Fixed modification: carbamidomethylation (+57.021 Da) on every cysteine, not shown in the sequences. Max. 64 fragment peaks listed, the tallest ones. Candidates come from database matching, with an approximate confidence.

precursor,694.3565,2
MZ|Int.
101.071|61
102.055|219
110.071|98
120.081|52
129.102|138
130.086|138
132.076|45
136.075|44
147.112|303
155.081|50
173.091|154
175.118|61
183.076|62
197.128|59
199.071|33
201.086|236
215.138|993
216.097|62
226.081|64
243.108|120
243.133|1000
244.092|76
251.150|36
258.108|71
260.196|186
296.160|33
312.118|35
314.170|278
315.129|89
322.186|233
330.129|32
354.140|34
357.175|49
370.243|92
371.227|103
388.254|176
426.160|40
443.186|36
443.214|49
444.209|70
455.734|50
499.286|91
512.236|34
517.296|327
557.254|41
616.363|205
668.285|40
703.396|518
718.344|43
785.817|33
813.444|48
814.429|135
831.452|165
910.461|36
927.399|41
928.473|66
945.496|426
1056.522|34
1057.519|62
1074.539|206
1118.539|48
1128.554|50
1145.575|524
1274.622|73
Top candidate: LEAENQSVEQLK (confidence 0.99)
Modified residues: none
Monoisotopic mass: 1386.6991 Da
Precursor error: -0.5 ppm
Share of listed intensity explained: 88%
Backbone bonds with an ion: 11 of 11
Protein: Ribosome binding protein 1a (RRBP1, A0A671YV38)
Protein positions: 881-892
Precursor neutral mass: 1386.698 Da
Order not shown by the fragments: none
Peaks accounted for: immonium Q = 101.071, immonium E = 102.055, y1-H2O = 129.102, y1-NH3 = 130.086, y1 = 147.112, int EA-CO = 173.091, int EA-H2O = 183.076, int EA = 201.086, a2 = 215.138, int QS = 216.097, int EN-H2O = 226.081, int NQ = 243.108, b2 = 243.133, int EN = 244.092, int EQ = 258.108, y2 = 260.196, b3-H2O = 296.160, int EAE-H2O = 312.118, b3 = 314.170, int AEN = 315.129, int EAE = 330.129, int VEQ = 357.175, y3-H2O = 370.243, y3-NH3 = 371.227, y3 = 388.254, int AENQ = 443.186, b4 = 443.214, int QSVE = 444.209, y4-H2O = 499.286, y4 = 517.296, b5 = 557.254, y5 = 616.363, b6-NH3 = 668.285, y6 = 703.396, y7-H2O = 813.444, y7-NH3 = 814.429, y7 = 831.452, y8-NH3 = 928.473, y8 = 945.496, y9-H2O = 1056.522, y9-NH3 = 1057.519, y9 = 1074.539, y10-NH3 = 1128.554, y10 = 1145.575, y11 = 1274.622

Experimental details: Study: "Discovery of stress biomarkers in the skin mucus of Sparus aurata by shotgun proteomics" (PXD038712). The sample material stems from Sparus aurata. The sample: material: skin mucus; treatment: hypoxia. Cleaved with trypsin. Recorded on Q Exactive.